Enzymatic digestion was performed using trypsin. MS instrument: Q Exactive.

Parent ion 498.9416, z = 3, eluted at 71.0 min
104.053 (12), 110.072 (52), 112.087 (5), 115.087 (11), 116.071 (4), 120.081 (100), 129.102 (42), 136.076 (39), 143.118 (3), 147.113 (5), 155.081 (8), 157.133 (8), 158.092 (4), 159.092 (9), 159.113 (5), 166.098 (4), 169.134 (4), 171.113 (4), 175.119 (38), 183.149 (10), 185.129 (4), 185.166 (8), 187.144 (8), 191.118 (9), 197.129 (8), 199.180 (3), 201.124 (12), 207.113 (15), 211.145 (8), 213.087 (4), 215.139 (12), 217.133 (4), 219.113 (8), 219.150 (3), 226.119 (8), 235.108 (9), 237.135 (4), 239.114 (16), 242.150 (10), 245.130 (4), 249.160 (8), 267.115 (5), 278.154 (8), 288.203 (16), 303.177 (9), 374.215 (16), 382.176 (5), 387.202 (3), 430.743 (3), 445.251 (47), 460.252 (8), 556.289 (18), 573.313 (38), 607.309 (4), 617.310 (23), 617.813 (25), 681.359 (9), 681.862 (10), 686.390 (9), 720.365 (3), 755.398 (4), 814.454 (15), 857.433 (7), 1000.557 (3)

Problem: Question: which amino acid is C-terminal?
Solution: Arginine (R)

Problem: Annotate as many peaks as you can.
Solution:
120.08 → imm F
445.25 → y4+
136.08 → imm Y
175.12 → y1+
573.31 → y5+
556.29 → y5-NH3+
374.22 → y3+
207.11 → int AY-CO
814.45 → y8+
201.12 → int LS
242.15 → int LQ
686.39 → y6+
235.11 → int AY
303.18 → y2+
681.36 → b6+
191.12 → a2+
157.13 → int AL-CO
219.11 → b2+
382.18 → b3+
112.09 → imm R-NH3
185.13 → int AL
158.09 → y1-NH3+
1000.56 → y10+
720.37 → b7-H2O+

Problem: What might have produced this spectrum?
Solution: FAYLSVGALQAAQR (secure, 99%)

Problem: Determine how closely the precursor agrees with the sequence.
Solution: Computed m/z 498.9403, giving +2.6 ppm error.

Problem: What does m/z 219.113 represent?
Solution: The peak at m/z 219.113 is the ion b2+, which here means the first 2 residues (FA), charge 1+.

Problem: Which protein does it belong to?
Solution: Glycogen synthase (glgA, Q1DCS0), residues 114 to 127.

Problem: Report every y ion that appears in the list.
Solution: y1, y2, y3, y4, y5, y6, y8 and y10.